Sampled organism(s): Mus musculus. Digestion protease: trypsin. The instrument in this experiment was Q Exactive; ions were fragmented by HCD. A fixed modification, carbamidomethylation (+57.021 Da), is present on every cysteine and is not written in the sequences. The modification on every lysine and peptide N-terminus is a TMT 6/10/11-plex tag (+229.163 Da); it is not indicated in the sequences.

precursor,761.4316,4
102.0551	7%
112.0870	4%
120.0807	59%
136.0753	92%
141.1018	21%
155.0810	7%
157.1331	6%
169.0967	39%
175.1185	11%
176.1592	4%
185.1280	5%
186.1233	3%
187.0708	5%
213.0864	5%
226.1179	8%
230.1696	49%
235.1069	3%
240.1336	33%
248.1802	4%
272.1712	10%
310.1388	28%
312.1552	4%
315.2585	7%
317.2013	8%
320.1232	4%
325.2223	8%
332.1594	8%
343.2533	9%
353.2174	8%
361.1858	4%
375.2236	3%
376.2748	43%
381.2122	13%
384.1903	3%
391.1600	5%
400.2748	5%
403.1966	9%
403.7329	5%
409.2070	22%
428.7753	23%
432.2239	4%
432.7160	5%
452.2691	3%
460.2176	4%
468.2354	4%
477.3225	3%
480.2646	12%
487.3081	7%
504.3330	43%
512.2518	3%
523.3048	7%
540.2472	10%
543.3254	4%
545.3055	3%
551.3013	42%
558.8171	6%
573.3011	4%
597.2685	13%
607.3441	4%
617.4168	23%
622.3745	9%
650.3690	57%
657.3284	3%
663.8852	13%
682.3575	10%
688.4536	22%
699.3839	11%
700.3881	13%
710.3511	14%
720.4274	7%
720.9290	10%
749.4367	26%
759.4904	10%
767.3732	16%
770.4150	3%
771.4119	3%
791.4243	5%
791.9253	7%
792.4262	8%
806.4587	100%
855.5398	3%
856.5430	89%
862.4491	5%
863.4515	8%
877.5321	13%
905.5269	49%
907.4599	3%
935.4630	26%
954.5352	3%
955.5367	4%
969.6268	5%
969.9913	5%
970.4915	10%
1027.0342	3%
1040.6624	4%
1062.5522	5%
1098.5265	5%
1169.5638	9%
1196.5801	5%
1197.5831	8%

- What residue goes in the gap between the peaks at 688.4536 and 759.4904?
  Taking the difference yields 71.0368, in agreement with alanine (A), residue mass 71.0371.

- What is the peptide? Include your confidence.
  SYAVVGVPPDVMGIGPAYAIPAALQK (99%)

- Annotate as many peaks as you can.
  376.27 -> y1+, 504.33 -> y2+, 617.42 -> y3+, 688.45 -> y4+, 759.49 -> y5+, 856.54 -> y6+, 428.78 -> y6++, 969.63 -> y7+, 1040.66 -> y8+, 317.20 -> b1+, 480.26 -> b2+, 551.30 -> b3+, 650.37 -> b4+, 749.44 -> b5+, 806.46 -> b6+, 905.53 -> b7+, 487.31 -> y2-NH3+, 452.27 -> a2+, 523.30 -> a3+, 622.37 -> a4+, 877.53 -> a7+, 141.10 -> int PA-CO, 155.08 -> int GP, 157.13 -> int AI-CO, 169.10 -> int PA, 185.13 -> int AI, 213.09 -> int PD, 226.12 -> int GPA, 235.11 -> int YA, 240.13 -> int PAA, 310.14 -> int PPD, 312.16 -> int PDV, 332.16 -> int PAY, 353.22 -> int VGVP, 403.20 -> int PAYA, 409.21 -> int VPPD, 540.25 -> int PPDVM, 597.27 -> int PPDVMG, 136.08 -> imm. Y, 230.17 -> whole tag

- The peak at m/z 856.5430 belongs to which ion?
  The signal at m/z 856.5430 corresponds to y6+, namely the last 6 residues (PAALQK), charge 1+.

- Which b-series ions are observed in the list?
  b1, b2, b3, b4, b5, b6 and b7.

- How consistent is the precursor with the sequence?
  The calculated value is m/z 761.4330, and the resulting error is -1.9 ppm.

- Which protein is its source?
  3-ketoacyl-CoA thiolase A, peroxisomal (Acaa1a, Q921H8), residues 306 to 331; the same sequence is also encoded elsewhere (other genes: 1).